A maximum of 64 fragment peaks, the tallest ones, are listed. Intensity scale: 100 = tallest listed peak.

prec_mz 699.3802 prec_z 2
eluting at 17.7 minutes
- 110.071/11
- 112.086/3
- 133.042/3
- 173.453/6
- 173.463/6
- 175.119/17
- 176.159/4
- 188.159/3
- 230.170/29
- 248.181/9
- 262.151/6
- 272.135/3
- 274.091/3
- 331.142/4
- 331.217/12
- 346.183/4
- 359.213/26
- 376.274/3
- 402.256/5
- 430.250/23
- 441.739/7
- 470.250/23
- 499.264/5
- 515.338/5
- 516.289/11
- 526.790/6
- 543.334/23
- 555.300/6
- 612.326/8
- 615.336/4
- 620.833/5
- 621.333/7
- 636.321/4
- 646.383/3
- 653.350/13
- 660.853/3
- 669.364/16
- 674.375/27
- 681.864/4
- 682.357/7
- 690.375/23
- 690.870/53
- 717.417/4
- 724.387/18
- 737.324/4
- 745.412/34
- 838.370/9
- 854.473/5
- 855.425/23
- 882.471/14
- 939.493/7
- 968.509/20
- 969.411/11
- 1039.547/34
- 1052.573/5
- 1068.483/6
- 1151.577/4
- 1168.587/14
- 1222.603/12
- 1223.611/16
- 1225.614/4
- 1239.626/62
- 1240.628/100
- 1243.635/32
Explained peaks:
175.119: y(1) +R
346.183: y(3) +GN
516.289: y(5) +GL
653.350: y(6) +H
724.387: y(7) +A
855.425: y(8) +M
968.509: y(9) +L
1039.547: y(10) +A
359.213: b(1) +(+229.16)-E
430.250: b(2) +A
543.334: b(3) +L
674.375: b(4) +M
745.412: b(5) +A
882.471: b(6) +H
441.739: b(6)^2+
939.493: b(7) +G
470.250: b(7)^2+
1052.573: b(8) +L
526.790: b(8)^2+
555.300: b(9)^2+ +G
612.326: b(10)^2+ +N
272.135: y(2)-NH3
499.264: y(5)-NH3
636.321: y(6)-NH3
331.217: a(1)
402.256: a(2)
515.338: a(3)
646.383: a(4)
717.417: a(5)
854.473: a(6)
690.375: precursor-H2O^2+
690.870: precursor-NH3^2+
110.071: immonium H
112.086: immonium R-NH3
230.170: cleaved tag
Match: (+229.16)-EALMAHGLGNR (99%)
PTMs: a TMT 6/10/11-plex tag on the N-terminus | Chemical formula: C56[13C]4H101N18[15N]O17S | Monoisotopic mass: 1396.7448 Da | Matched intensity: 58% | Backbone bonds with an ion: 10 of 10 | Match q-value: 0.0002 | Organism: Homo sapiens | Measured neutral mass: 1396.746 Da

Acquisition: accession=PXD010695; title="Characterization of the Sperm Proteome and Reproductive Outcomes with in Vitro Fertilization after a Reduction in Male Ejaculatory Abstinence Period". Taxon: Homo sapiens. Conditions of this sample: material: sperm from semen; clinical group: normal. Proteolysis was carried out with trypsin. Instrument: Orbitrap Fusion (fragmentation by HCD).